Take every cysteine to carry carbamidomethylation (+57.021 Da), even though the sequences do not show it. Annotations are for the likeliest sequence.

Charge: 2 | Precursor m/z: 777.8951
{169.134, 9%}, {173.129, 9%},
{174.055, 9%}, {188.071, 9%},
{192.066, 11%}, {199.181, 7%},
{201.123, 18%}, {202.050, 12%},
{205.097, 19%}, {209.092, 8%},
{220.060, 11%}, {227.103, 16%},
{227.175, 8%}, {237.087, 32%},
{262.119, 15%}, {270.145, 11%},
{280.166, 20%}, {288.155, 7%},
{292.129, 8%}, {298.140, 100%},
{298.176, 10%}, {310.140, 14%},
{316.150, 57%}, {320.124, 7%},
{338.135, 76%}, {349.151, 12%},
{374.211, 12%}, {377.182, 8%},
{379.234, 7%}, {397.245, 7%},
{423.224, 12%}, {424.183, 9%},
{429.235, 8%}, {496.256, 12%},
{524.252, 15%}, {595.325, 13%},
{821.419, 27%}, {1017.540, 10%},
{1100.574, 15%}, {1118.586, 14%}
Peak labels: y1 +W(diox) = 237.087, y2 +T = 338.135, b5 = 595.325, b7 +PE = 821.419, b9 +PV = 1017.540, b10 +T = 1118.586, y2-H2O = 320.124, b10-H2O = 1100.574, internal PVT-H2O = 280.166, internal PVT = 298.176, internal PVTV = 397.245, internal PEPV = 423.224, internal KGYF = 496.256
Putative peptide: VKGYFPEPVTVTW(diox)
Match probability: 0.90
Mods: dioxidation on W13
Elemental formula: C75H107N15O21
Calculated mass: 1553.7766 Da
Mass error: -0.6 ppm
Matched intensity: 37%
Measured neutral mass: 1553.776 Da
Order not fixed by the main ion series: V1-F5, P6-E7, P8-V9

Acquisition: The biological source of the sample is Caenorhabditis elegans. Proteolytic enzyme: chymotrypsin.